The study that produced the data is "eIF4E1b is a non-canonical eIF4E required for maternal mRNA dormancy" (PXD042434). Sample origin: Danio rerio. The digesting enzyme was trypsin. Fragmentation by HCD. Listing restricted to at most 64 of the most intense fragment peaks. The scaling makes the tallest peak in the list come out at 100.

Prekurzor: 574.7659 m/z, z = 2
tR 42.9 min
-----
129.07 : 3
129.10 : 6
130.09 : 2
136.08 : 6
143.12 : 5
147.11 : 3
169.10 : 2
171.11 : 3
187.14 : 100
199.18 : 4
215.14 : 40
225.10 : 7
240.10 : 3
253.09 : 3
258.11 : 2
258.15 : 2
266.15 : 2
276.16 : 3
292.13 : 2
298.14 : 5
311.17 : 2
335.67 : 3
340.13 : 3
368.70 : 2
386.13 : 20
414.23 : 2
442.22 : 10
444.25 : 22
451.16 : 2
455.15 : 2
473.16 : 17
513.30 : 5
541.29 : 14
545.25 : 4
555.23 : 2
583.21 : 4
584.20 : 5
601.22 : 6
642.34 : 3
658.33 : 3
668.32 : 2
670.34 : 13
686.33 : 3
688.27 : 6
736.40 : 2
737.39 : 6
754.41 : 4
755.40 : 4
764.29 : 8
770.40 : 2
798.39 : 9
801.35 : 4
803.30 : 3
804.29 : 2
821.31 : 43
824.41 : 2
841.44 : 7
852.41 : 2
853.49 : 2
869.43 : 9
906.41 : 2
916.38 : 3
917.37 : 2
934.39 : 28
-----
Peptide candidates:
- TLIGYQSHDD | 0.99
Elemental formula: C49H73N13O19
Intensity explained: 64%
Protein: Eukaryotic translation initiation factor 4E family member 1c isoform X1 (eif4e1c, A0AC58H109)
Position in protein: 240-249
Residues the ladder does not order: T1-L2, H8-D10
Annotated peaks:
m/z 136.08: Imm-Y
m/z 143.12: int(IG-CO)
m/z 171.11: int(IG)
m/z 187.14: a2
m/z 215.14: b2
m/z 225.10: int(SH)
m/z 253.09: int(HD)
m/z 292.13: int(YQ)
m/z 340.13: int(SHD)
m/z 386.13: y3
m/z 442.22: b8-NH3²⁺
m/z 455.15: y4-H2O
m/z 473.16: y4
m/z 583.21: y5-H2O
m/z 584.20: y5-NH3
m/z 601.22: y5
m/z 764.29: y6
m/z 803.30: y7-H2O
m/z 804.29: y7-NH3
m/z 821.31: y7
m/z 916.38: y8-H2O
m/z 917.37: y8-NH3
m/z 934.39: y8